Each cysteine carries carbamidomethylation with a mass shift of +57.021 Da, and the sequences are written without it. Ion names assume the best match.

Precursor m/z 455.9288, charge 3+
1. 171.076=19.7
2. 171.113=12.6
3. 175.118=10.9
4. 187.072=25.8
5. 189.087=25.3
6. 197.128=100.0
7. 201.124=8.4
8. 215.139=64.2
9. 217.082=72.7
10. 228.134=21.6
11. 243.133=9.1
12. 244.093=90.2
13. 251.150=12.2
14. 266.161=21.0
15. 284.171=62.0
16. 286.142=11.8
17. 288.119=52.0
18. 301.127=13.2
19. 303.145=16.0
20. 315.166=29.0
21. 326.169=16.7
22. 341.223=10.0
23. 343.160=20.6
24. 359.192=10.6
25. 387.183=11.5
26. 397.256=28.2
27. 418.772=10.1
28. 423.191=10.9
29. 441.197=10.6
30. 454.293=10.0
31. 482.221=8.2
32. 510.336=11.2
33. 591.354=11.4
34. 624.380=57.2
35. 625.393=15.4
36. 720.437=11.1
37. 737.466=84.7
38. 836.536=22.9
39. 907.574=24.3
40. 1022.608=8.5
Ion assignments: y2+ (284.171), y3+ (397.256), y4+ (510.336), y5+ (624.380), y6+ (737.466), y7+ (836.536), y7++ (418.772), y8+ (907.574), y8++ (454.293), y9+ (1022.608), b2+ (243.133), y2-H2O+ (266.161), y6-NH3+ (720.437), b3-H2O+ (326.169), b4-H2O+ (441.197), a2+ (215.139), int AV (171.113), int DA (187.072), int TD-CO (189.087), int TD (217.082), int LN (228.134), int LH (251.150), int DAV (286.142), int TDA (288.119)
Assignment: EITDAVLNILHK
P(correct): 99%
Also possible: none
Elemental formula: C61H104N16O19; Precursor mass error: -1.3 ppm; Matched intensity: 64%; Backbone bonds with an ion: 9 of 11; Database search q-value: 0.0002; Order not shown by the fragments: E1-I2, H11-K12

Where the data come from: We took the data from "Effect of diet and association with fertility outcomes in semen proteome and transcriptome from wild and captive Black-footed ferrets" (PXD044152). The sample was obtained from Mustela nigripes. Experimental condition: material: semen (pooled by diet group); method: C18 nanoLC 60 min, Orbitrap Exploris 480, data-dependent acquisition. Proteins were subjected to digestion with trypsin.